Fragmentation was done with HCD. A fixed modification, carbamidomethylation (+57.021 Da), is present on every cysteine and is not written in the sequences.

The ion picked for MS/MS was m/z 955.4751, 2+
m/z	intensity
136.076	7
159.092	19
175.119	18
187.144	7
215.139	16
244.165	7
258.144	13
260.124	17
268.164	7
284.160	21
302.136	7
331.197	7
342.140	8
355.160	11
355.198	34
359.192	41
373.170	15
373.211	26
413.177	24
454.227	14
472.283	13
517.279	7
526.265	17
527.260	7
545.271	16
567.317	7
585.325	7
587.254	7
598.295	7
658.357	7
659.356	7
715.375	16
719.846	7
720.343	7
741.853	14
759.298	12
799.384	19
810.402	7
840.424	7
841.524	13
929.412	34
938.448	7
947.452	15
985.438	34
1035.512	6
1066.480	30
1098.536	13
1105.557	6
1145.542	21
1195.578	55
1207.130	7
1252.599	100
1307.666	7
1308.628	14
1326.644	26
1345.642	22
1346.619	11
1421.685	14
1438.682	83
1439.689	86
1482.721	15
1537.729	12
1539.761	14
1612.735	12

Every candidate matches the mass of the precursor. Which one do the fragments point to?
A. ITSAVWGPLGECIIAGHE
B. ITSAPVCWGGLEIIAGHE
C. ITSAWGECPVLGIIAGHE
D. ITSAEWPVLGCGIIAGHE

The answer is A. The counts of b and y ions that match are 17 for A, 6 for B, 6 for C and 6 for D.

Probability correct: 0.99
Identified fragments: 159.09 immonium W, 187.14 a2, 215.14 b2, 258.14 internal SAV, 260.12 internal TSA, 268.16 internal GPL, 284.16 b3-H2O, 342.14 y3, 355.20 b4-H2O, 359.19 internal TSAV, 373.21 b4, 413.18 y4, 472.28 b5, 526.27 y5, 598.30 y11++, 658.36 b6, 715.38 b7, 719.85 y13++, 720.34 y13++ M+1, 799.38 y7, 985.44 y9, 1098.54 y10, 1195.58 y11, 1252.60 y12, 1438.68 y13, 1439.69 y13 M+1, 1537.73 y14